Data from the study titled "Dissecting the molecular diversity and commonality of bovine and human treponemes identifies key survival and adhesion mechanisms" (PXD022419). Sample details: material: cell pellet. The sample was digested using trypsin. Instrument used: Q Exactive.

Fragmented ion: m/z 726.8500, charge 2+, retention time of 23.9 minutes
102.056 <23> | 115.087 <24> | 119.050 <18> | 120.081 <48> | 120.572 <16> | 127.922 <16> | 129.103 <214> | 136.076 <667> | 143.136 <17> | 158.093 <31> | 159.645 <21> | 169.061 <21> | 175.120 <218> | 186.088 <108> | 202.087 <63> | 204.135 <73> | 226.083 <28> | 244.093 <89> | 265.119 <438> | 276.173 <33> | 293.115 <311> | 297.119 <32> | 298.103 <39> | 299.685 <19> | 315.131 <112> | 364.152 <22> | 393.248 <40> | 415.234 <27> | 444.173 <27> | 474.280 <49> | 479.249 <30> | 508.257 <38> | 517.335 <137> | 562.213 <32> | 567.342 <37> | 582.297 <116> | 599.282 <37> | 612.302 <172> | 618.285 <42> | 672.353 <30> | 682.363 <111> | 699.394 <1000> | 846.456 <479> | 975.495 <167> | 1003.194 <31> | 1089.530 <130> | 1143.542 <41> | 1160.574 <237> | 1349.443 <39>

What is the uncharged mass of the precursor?
The calculation (m/z − 1.00728) × 2 returns 1451.685 Da.

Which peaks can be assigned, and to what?
175.120 → y_1 +R
474.280 → y_4 +NGK
699.394 → y_6 +PQ
846.456 → y_7 +F
975.495 → y_8 +E
1089.530 → y_9 +N
1160.574 → y_10 +A
293.115 → b_2 +YE
364.152 → b_3 +A
158.093 → y_1-NH3
682.363 → y_6-NH3
479.249 → y_8-H2O++
1143.542 → y_10-NH3
265.119 → a_2
186.088 → internal-AN
226.083 → internal-NE-H2O
244.093 → internal-NE
297.119 → internal-EAN-H2O
315.131 → internal-EAN
444.173 → internal-EANE
102.056 → imm(E)
120.081 → imm(F)
136.076 → imm(Y)

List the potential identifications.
{"YEANEFPQNGKR": "confident, 99%"}

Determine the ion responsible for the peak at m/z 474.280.
At m/z 474.280 the ion is y_4, which denotes the last 4 residues (NGKR), charge 1+.